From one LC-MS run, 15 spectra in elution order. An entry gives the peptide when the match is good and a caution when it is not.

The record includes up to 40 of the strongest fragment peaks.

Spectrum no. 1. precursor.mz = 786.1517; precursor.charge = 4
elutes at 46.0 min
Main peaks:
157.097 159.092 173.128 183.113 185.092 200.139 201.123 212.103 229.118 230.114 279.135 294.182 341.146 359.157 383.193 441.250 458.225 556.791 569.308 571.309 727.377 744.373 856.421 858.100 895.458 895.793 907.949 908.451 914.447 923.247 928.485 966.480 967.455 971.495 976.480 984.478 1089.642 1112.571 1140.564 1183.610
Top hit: (cam)-ATEVIYKNTLHC(cam)WATIAKQEGTGAFFK (0.75)
Assignments:
294.182  y2
441.250  y3
569.308  y5
727.377  y7
856.421  y8
984.478  y9
1112.571  y10
556.791  y10^2+
1183.610  y11
907.949  y16^2+
976.480  y17^2+
1140.564  y20^2+
895.458  y23^3+
928.485  y24^3+
971.495  y25^3+
230.114  b2
359.157  b3
458.225  b4
571.309  b5
744.373  b12^2+
967.455  y9-NH3
212.103  b2-H2O
341.146  b3-H2O
914.447  b15-H2O^2+
200.139  int AK
201.123  int EV-CO
229.118  int EV
159.092  imm(W)
895.793  y23^3+ isotope
908.451  y16^2+ isotope

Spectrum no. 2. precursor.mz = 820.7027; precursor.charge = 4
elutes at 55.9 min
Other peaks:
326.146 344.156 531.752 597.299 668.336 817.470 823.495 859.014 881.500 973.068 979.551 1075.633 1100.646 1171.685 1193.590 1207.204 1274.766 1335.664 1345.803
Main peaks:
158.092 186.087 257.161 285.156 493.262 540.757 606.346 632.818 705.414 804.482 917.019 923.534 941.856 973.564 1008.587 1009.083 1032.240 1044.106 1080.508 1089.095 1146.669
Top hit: (cam)-GAGTIDASHAAAIAAVEAATKAKASAIVVITTSGK (0.60)
Assignments:
493.262  y5
606.346  y6
705.414  y7
804.482  y8
1075.633  y11
1146.669  y12
1274.766  y13
1345.803  y14
823.495  y17^2+
859.014  y18^2+
923.534  y19^2+
973.068  y20^2+
1008.587  y21^2+
1044.106  y22^2+
1100.646  y23^2+
1171.685  y25^2+
1207.204  y26^2+
941.856  y30^3+
979.551  y31^3+
1032.240  y33^3+
186.087  b2
344.156  b4
1080.508  b12
540.757  b12^2+
1193.590  b13
597.299  b13^2+
632.818  b14^2+
1335.664  b15
668.336  b15^2+
326.146  b4-H2O
531.752  b12-H2O^2+
158.092  a2

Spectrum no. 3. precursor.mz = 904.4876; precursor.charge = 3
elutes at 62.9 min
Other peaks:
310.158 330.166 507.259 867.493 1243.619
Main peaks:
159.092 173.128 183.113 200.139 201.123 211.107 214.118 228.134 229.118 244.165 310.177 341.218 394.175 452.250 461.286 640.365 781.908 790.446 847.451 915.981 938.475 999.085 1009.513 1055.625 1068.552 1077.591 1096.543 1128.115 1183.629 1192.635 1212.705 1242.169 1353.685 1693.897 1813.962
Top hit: no confident match

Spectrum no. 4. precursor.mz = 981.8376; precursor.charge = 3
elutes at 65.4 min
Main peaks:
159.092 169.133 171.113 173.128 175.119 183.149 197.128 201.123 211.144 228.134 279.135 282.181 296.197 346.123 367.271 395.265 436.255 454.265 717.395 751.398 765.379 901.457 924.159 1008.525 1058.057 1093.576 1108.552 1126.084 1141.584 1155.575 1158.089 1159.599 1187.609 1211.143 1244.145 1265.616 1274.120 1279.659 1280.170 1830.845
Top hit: VPVVPSAC(cam)FVNTYTRSFIADPLQTMK at M+2 (0.60)
Assignments:
717.395  y6
1274.120  y22^2+
197.128  b2
296.197  b3
395.265  b4
1265.616  y22-NH3^2+
169.133  a2
367.271  a4

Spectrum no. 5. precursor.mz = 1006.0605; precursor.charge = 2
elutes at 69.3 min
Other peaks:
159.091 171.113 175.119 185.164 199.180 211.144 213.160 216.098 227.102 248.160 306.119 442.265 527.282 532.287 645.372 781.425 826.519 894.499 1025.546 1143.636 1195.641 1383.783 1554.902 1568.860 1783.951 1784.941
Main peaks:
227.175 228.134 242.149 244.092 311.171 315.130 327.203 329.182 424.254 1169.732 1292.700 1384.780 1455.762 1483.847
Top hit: IIGGTIYPGLMLTSAALYR at M+1 (0.99)
Assignments:
175.119  y1
781.425  y7
894.499  y8
1025.546  y9
1195.641  y11
1292.700  y12
1455.762  y13
1568.860  y14
1783.951  y17
227.175  b2
442.265  b5
424.254  b5-H2O
199.180  a2
171.113  int IG
216.098  int GGT
228.134  int IGG
329.182  int IGGT
1784.941  y17 isotope

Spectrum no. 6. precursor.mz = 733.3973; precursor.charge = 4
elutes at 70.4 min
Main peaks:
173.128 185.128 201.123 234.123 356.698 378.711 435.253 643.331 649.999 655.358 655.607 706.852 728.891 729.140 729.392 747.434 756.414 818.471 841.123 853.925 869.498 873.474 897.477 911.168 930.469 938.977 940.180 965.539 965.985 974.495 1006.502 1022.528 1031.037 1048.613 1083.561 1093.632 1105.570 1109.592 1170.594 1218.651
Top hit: NFRPQIIIAGISC(cam)YSRLLDYARFR at M+1 (0.90)
Assignments:
356.698  y5^2+
853.925  y13^2+
938.977  y15^2+
974.495  y16^2+
649.999  y16^3+
1031.037  y17^2+
643.331  b5
756.414  b6
378.711  b6^2+
869.498  b7
435.253  b7^2+
1109.592  b19^2+
965.985  y16-NH3^2+
1022.528  y17-NH3^2+
234.123  a2
728.891  precursor-NH3^4+
173.128  int IS-CO
185.128  int IA
201.123  int IS
729.140  precursor-NH3^4+ isotope
729.392  precursor-NH3^4+ 2nd isotope

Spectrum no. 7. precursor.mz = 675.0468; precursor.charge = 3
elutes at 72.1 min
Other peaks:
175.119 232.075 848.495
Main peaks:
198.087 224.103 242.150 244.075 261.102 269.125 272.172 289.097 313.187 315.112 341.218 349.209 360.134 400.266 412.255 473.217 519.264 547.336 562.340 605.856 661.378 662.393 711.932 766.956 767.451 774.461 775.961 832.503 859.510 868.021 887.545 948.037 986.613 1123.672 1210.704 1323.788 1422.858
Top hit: (cam)-AC(cam)AIQVLSHVLLNFKPR (0.75)
Assignments:
175.119  y1
272.172  y2
400.266  y3
547.336  y4
661.378  y5
774.461  y6
887.545  y7
986.613  y8
1123.672  y9
562.340  y9^2+
1210.704  y10
605.856  y10^2+
1323.788  y11
662.393  y11^2+
1422.858  y12
711.932  y12^2+
775.961  y13^2+
832.503  y14^2+
868.021  y15^2+
948.037  y16^2+
289.097  b2
360.134  b3
473.217  b4
519.264  b9^2+
766.956  y13-H2O^2+
767.451  y13-NH3^2+
859.510  y15-NH3^2+
261.102  a2
232.075  int C(cam)A
242.150  int IQ
313.187  int AIQ
341.218  int IQV
412.255  int AIQV

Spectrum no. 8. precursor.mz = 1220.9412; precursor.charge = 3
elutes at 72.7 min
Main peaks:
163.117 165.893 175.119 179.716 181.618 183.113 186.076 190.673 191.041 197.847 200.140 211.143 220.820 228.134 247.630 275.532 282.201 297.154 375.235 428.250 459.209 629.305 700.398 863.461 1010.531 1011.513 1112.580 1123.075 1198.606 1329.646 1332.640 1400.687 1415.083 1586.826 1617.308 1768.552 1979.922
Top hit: LSQVLSYQNFVHAVSGAAGGC(cam)IAMSTFYPLDTVR at M+1 (0.90)
Assignments:
175.119  y1
375.235  y3
700.398  y6
863.461  y7
1010.531  y8
1198.606  y10
1329.646  y11
1400.687  y12
428.250  b4
1586.826  b14
183.113  b2-H2O
200.140  int QV-CO
211.143  int PL
228.134  int QV

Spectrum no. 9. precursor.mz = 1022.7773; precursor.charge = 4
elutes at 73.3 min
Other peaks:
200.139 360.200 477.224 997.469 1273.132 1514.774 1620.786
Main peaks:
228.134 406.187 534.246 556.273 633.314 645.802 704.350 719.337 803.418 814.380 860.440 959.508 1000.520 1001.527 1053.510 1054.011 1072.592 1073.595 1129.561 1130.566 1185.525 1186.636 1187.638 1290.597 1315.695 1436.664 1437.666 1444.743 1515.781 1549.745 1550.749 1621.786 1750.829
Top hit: LEDFQRVININTVGTFNVIRLSAGLMGANEPNQDGQR at M+1 (0.55)
Assignments:
360.200  y3
814.380  y7
1185.525  y11
1273.132  y24^2+

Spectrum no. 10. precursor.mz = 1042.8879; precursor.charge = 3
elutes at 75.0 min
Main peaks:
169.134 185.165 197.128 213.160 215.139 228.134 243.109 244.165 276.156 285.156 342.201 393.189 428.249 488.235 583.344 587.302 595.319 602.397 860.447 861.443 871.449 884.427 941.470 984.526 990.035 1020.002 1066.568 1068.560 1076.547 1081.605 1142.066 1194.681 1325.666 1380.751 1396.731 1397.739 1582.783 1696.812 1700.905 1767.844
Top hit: DTSGPILRQLIGETFANTQVIGNIVPDEK at M+1 (0.90)
Assignments:
276.156  y2
488.235  y4
587.302  y5
871.449  y8
984.526  y9
1081.605  b10
1194.681  b11
1380.751  b13
1066.568  y10-NH3
285.156  int IGN

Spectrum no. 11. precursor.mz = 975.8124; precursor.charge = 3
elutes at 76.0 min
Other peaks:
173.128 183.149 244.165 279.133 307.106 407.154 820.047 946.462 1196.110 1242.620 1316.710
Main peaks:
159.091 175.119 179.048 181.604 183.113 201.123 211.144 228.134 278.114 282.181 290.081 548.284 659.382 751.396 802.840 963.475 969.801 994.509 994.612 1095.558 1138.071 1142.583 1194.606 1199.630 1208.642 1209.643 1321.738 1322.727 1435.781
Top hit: YNEELSKVFMSC(cam)NLITGMFQRLDK at M+2 (0.90)
Assignments:
659.382  y5
994.509  y8
1095.558  y9
548.284  y9^2+
1208.642  y10
1321.738  y11
1435.781  y12
1138.071  y19^2+
1194.606  y20^2+
278.114  b2
407.154  b3
963.475  b8
946.462  b8-NH3
173.128  int LS-CO
183.113  int LS-H2O
201.123  int LS
228.134  int NL
1209.643  y10 isotope

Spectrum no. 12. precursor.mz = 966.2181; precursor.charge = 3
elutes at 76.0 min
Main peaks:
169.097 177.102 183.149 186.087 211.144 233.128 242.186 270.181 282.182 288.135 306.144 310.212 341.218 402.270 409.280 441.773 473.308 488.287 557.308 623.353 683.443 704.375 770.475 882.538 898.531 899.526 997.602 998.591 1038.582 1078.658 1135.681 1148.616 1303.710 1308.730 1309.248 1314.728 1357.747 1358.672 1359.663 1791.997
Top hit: (cam)-LVAFSFVGVKPEIM(ox)GIGPVPAIQNVLK (0.40)
Assignments:
473.308  y4
882.538  y8
441.773  y8^2+
1078.658  y10
1135.681  y11
1791.997  y17
270.181  b2
341.218  b3
488.287  b4
557.308  b5-H2O
704.375  b6-H2O
242.186  a2
169.097  int PA
282.182  int PAI
288.135  int AFS-H2O
306.144  int AFS
623.353  int PAIQNV

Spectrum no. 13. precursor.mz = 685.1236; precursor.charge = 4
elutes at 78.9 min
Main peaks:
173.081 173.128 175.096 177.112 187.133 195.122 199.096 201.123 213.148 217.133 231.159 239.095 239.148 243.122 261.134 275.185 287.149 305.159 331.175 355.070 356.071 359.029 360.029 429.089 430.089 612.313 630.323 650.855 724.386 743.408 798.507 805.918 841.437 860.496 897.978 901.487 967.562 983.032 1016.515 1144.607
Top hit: SLPFGTGLGLLAYFGVKN(deam)GYLQGHVK (0.90)
Assignments:
901.487  y8
1016.515  y9
1144.607  y10
650.855  y12^2+
724.386  y13^2+
805.918  y14^2+
841.437  y15^2+
897.978  y16^2+
983.032  y18^2+
201.123  b2
173.128  a2

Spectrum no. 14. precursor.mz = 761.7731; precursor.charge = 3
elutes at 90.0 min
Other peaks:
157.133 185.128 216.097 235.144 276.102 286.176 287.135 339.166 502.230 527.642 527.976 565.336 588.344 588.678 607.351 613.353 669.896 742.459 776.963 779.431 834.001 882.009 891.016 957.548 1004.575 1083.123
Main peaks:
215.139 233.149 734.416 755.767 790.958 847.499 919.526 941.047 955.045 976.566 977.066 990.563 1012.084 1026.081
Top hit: no reliable match

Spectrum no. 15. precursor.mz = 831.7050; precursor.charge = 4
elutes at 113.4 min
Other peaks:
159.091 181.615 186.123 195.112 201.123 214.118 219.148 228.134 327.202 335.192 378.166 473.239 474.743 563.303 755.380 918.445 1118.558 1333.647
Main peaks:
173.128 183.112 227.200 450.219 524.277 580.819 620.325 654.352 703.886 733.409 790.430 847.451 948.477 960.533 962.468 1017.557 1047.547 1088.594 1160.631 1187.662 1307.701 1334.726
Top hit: GGPPGLGIGLKVLAAVGAAAYGVSQSLYTVEGGHR at M+1 (0.60)
Assignments:
755.380  y7
918.445  y8
1118.558  y10
1333.647  y12

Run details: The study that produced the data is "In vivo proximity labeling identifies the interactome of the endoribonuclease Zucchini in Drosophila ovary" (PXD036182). The biological source of the sample is Drosophila melanogaster. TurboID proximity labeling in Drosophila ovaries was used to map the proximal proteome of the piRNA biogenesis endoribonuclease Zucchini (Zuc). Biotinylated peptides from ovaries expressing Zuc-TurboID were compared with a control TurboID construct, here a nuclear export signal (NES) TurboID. Conditions of this sample: material: ovary; genotype: transgenic Zucchini-TurboID; treatment: bait: Zucchini-TurboID; extract: streptavidin-enriched biotinylated peptides. Protein cleavage by trypsin. Fragmentation by HCD; spectra measured on Orbitrap Eclipse.